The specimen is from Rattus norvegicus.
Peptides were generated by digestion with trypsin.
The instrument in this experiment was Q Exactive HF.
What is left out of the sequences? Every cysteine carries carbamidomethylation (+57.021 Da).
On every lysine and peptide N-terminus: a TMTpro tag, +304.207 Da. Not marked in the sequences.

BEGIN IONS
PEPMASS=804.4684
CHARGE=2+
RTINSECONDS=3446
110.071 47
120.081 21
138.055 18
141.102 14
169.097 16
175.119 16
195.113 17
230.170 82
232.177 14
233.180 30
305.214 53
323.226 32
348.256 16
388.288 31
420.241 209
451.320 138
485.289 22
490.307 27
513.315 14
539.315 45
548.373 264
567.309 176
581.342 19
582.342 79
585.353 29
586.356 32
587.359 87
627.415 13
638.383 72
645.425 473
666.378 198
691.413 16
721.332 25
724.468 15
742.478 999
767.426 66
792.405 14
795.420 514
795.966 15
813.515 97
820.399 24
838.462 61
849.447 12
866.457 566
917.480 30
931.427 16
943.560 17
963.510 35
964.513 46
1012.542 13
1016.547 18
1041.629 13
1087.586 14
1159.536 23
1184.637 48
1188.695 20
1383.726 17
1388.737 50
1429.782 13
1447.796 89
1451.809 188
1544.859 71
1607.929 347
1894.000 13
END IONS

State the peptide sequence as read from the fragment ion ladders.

For the precursor at m/z 804.4684 in charge state 2+, the neutral mass is 1606.922 Da.

Start at 19.018 (water plus a proton) and follow the y series from the C-terminus:
y1 451.320: +432.302 = K(+304.21)
y2 548.373: +97.053 = P
y3 645.425: +97.052 = P
y4 742.478: +97.053 = P
y5 813.515: +71.037 = A
y7 1041.629: +228.114 = a gap that may be D + L/I, or E + V (this step gives no order)
y8 1188.695: +147.066 = F
Step from the final y ion to the whole peptide (MH+): 419.23 = D with the terminal +304.21

b ions: N-terminus first, starting mass one proton (1.007):
b1 420.241: +419.234 = D with the terminal +304.21
b2 567.309: +147.068 = F
b3 666.378: +99.069 = V
b4 795.420: +129.042 = E
b5 866.457: +71.037 = A
b6 963.510: +97.053 = P
End of the b ladder to MH+ - H2O: 626.41 = an unresolved gap

For the matched peptide, DFVEAPPPK, the calculated mass is 1606.922 Da.

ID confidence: confident, 99%
Assigned peaks: 742.478 (y4); 866.457 (b5); 795.420 (b4); 645.425 (y3); 1607.929 (precursor); 548.373 (y2); 420.241 (b1); 666.378 (b3); 567.309 (b2); 451.320 (y1); 813.515 (y5); 638.383 (a3); 767.426 (a4); 838.462 (a5); 305.214 (whole tag); 539.315 (a2); 963.510 (b6); 120.081 (imm(F)); 1188.695 (y8); 195.113 (int(PP)); 169.097 (int(AP)); 724.468 (y4-H2O); 141.102 (int(AP-CO)); 1041.629 (y7); 627.415 (y3-H2O)